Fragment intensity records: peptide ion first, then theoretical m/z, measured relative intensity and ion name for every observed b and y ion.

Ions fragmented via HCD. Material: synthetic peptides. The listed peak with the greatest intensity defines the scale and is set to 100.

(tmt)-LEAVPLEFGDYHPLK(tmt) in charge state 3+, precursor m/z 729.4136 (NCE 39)
mz: 293.71, int: 7 (y3++)
mz: 343.25, int: 8 (b1+)
mz: 362.24, int: 7 (y4++)
mz: 376.28, int: 43 (y1+)
mz: 472.30, int: 15 (b2+)
mz: 489.36, int: 16 (y2+)
mz: 543.33, int: 38 (b3+)
mz: 586.41, int: 100 (y3+)
mz: 603.33, int: 1 (y8++)
mz: 642.40, int: 60 (b4+)
mz: 723.47, int: 3 (y4+)
mz: 739.46, int: 2 (b5+)
mz: 852.54, int: 5 (b6+)
mz: 886.53, int: 1 (y5+)
mz: 981.58, int: 6 (b7+)
mz: 1058.58, int: 1 (y7+)
mz: 1300.70, int: 4 (b10+)

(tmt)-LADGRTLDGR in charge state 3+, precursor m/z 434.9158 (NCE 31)
mz: 175.12, int: 8 (y1+)
mz: 232.14, int: 48 (y2+)
mz: 343.25, int: 4 (b1+)
mz: 347.17, int: 5 (y3+)
mz: 371.72, int: 4 (b5++)
mz: 387.71, int: 100 (y7++)
mz: 414.29, int: 5 (b2+)
mz: 422.25, int: 1 (b6++)
mz: 460.25, int: 4 (y4+)
mz: 478.79, int: 2 (b7++)
mz: 480.75, int: 1 (y9++)
mz: 529.32, int: 59 (b3+)
mz: 536.30, int: 39 (b8++)
mz: 561.30, int: 8 (y5+)
mz: 564.81, int: 4 (b9++)
mz: 586.34, int: 2 (b4+)

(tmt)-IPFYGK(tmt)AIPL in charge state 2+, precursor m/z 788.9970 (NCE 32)
mz: 229.15, int: 14 (y2+)
mz: 343.25, int: 82 (b1+)
mz: 582.86, int: 5 (b6++)
mz: 587.38, int: 2 (b3+)
mz: 617.87, int: 6 (y9++)
mz: 618.38, int: 33 (b7++)
mz: 674.92, int: 100 (b8++)
mz: 723.45, int: 2 (b9++)
mz: 750.44, int: 2 (b4+)
mz: 827.56, int: 3 (y6+)
mz: 990.62, int: 2 (y7+)
mz: 1234.74, int: 30 (y9+)
mz: 1235.76, int: 16 (b7+)
mz: 1348.84, int: 3 (b8+)